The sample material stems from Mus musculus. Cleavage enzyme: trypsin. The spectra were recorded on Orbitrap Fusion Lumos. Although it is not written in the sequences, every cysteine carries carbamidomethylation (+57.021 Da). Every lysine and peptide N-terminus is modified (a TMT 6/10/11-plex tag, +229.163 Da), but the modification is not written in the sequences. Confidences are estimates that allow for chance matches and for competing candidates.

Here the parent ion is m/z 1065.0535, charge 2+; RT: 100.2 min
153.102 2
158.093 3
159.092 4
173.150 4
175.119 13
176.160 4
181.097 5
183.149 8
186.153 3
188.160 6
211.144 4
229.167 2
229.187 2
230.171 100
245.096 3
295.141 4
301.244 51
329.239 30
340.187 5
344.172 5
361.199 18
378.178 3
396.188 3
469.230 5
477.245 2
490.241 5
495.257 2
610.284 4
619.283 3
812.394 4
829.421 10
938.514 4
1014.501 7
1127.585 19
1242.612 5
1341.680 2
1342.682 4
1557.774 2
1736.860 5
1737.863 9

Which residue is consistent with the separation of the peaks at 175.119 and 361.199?
Difference 186.080, in line with tryptophan (W) (residue mass 186.079).

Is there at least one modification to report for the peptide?
Yes, the peptide carries oxidation on M3.

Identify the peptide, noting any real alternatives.
VPM[Oxidation]NTVDLGQPIEEWR
Conf.: 0.99

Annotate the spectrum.
158.093	y_1-NH3
159.092	imm(W)
175.119	y_1
183.149	PI-CO internal
211.144	PI internal
230.171	tag ion
245.096	PM[Oxidation] internal
301.244	a_1
329.239	b_1
340.187	PIE internal
344.172	y_2-NH3
361.199	y_2
469.230	PIEE internal
490.241	y_3
619.283	y_4
812.394	y_6-NH3
829.421	y_6
938.514	b_7-CH4SO
1014.501	y_8
1127.585	y_9
1242.612	y_10
1341.680	y_11
1342.682	y_11 iso1
1736.860	y_15-CH4SO
1737.863	y_15-CH4SO iso1